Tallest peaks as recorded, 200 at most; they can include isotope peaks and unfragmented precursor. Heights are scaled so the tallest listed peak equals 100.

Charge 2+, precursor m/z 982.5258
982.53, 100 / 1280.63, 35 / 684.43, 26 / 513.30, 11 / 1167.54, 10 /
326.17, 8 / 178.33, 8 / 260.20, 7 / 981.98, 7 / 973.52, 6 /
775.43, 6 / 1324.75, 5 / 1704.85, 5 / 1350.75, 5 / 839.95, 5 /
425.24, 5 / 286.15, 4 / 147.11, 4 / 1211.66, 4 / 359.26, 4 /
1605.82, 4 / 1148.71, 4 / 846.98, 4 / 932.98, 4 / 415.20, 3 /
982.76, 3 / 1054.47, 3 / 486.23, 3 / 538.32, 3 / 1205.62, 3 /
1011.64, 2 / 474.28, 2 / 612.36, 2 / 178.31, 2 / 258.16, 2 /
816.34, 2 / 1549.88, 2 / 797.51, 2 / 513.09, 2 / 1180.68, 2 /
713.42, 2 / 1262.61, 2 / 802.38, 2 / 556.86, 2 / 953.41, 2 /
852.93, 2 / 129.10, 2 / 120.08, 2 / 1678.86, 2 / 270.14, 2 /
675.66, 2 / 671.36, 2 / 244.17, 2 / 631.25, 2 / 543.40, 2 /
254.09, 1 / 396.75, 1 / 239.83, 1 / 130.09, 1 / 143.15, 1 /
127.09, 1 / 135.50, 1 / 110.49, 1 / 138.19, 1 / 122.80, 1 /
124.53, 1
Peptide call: VWEAQSDHTLIPLDVIK
Probability: 0.99
Could also be: none close
Formula: C90H142N22O27
Theoretical neutral mass: 1963.0415 Da
Mass error: -2.3 ppm
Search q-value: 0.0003
Observed mass: 1963.037 Da
Residues the ladder does not order: S6-D7, P12-L13
Peaks accounted for:
ion	m/z
prec^2	982.53
b11	1280.63
y6	684.43
b10	1167.54
internal-PLD	326.17
y2	260.20
prec-H2O^2	973.52
y14^2	775.43
b15	1704.85
y12	1350.75
y15^2	839.95
internal-PLDV	425.24
b2	286.15
y1	147.11
y3	359.26
b14	1605.82
y10	1148.71
y16^2	932.98
b3	415.20
b9	1054.47
b4	486.23
internal-PLDVI	538.32
y9	1011.64
y4	474.28
a2	258.16
b7	816.34
y14	1549.88
y7	797.51
b11-H2O	1262.61
b8	953.41
b15^2	852.93
y1-H2O	129.10
y1-NH3	130.09

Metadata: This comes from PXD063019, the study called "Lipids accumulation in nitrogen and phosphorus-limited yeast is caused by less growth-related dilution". Species in the dataset: Yarrowia lipolytica and Rhodotorula toruloides. Sample details: strain: IFO0880; material: cells; method: label-free data-dependent acquisition, Orbitrap Fusion Lumos. Enzyme: trypsin. Tandem mass spectra were obtained by HCD.